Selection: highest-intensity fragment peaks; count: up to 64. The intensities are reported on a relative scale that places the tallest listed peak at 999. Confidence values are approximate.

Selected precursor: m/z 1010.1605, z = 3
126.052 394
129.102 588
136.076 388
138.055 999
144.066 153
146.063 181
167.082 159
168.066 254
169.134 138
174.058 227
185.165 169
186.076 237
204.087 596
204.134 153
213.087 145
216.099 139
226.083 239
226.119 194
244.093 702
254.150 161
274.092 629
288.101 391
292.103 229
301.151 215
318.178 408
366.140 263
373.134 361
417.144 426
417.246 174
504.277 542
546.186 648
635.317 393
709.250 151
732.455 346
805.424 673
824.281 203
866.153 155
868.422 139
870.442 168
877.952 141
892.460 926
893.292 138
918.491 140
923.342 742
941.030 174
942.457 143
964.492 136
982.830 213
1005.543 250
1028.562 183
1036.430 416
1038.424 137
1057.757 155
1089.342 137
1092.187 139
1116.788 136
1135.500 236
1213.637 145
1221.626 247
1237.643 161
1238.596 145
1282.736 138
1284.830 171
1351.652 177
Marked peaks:
ion	m/z
y9+	892.460
y8+	805.424
y1-H2O+	129.102
y5+	504.277
y3+	318.178
y6+	635.317
immonium Y	136.076
y10+	1005.543
y12+	1221.626
b1+	174.058
y3-NH3+	301.151
a1+	146.063
y4+	417.246
y2+	204.134
int(GTG)	216.099
Putative IDs:
* (ac)-MDEEYDVIVLGTGLTECILSGIMSVNGK - 90%
Modified residues: acetylation on the N-terminus
Elemental formula: C130H214N30O46S3
Theoretical neutral mass: 3027.4491 Da
Precursor mass error: +3.5 ppm
Bonds covered: 10 of 27
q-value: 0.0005
From protein: Rab GDP dissociation inhibitor (GDI1, A0A0D9RYQ9)
Measured neutral mass: 3027.460 Da

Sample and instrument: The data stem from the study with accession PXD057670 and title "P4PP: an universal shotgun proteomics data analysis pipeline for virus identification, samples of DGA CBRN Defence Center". Conditions of this sample: strain: Vero; material: cell culture supernatant; extract: SP3 bead-based trypsin digest. Cleavage enzyme: trypsin. Instrument | Q Exactive.